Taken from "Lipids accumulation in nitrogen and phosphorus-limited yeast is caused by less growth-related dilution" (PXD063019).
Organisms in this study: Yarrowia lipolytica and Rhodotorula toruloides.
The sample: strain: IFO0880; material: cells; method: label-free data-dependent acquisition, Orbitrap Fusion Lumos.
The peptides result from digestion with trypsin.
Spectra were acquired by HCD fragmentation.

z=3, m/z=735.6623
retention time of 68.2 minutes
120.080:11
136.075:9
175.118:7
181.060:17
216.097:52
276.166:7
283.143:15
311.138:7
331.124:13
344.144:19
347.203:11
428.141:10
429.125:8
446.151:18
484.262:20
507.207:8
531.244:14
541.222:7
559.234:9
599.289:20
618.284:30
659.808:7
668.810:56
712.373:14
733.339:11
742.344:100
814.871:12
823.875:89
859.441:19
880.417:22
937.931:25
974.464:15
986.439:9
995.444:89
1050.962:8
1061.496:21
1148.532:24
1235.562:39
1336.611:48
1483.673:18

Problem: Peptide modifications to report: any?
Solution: Nope.

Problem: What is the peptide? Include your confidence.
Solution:
1) SQDDLYFTSSSDFLDHATR, near certain

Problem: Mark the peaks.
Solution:
ion	m/z
imm F	120.080
imm Y	136.075
y1	175.118
b2	216.097
y2	276.166
int(YF-CO)	283.143
int(YF)	311.138
b3	331.124
int(DDL)	344.144
y3	347.203
b4-H2O	428.141
b4-NH3	429.125
b4	446.151
y4	484.262
int(DDLY)	507.207
a5	531.244
b5-H2O	541.222
b5	559.234
y5	599.289
y11 2+	618.284
y12-H2O 2+	659.808
y12 2+	668.810
y6	712.373
y13-H2O 2+	733.339
y13 2+	742.344
y14-H2O 2+	814.871
y14 2+	823.875
y7	859.441
y15 2+	880.417
y16 2+	937.931
y8	974.464
y17-H2O 2+	986.439
y17 2+	995.444
y18-NH3 2+	1050.962
y9	1061.496
y10	1148.532
y11	1235.562
y12	1336.611
y13	1483.673

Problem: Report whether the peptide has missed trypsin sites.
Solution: No missed sites.